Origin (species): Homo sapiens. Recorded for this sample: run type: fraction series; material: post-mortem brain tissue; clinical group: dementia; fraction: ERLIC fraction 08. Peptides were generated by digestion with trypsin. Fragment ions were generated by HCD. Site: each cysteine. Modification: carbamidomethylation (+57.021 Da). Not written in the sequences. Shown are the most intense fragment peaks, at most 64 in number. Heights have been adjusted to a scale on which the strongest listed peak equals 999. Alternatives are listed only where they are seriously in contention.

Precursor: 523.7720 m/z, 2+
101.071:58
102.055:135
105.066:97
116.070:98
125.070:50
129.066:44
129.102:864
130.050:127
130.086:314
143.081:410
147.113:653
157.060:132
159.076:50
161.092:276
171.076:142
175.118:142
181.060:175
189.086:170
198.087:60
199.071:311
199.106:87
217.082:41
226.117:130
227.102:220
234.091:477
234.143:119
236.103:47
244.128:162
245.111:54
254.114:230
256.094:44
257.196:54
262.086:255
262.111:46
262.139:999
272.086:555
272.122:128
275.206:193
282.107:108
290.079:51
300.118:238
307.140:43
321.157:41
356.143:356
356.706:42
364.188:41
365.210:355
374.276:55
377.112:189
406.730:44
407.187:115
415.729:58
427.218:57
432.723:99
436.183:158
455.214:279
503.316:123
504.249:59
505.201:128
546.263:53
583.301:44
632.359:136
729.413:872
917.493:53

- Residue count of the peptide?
  A total of 9 residues.

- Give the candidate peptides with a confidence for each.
  (ac)-SSTPEEVKK
Conf.: high, 99%

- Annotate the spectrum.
  - 147.113: y1
- 275.206: y2
- 374.276: y3
- 503.316: y4
- 632.359: y5
- 729.413: y6
- 365.210: y6 2+
- 415.729: y7 2+
- 917.493: y8
- 130.050: b1
- 217.082: b2
- 129.102: y1-H2O
- 130.086: y1-NH3
- 257.196: y2-H2O
- 406.730: y7-H2O 2+
- 199.071: b2-H2O
- 300.118: b3-H2O
- 102.055: a1
- 189.086: a2
- 356.143: int. PEE
- 455.214: int. PEEV

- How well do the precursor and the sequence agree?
  The calculated m/z equals 523.7719; accordingly, the error equals +0.3 ppm.

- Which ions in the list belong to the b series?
  b1 and b2.

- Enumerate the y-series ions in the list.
  y1, y2, y3, y4, y5, y6, y7 and y8.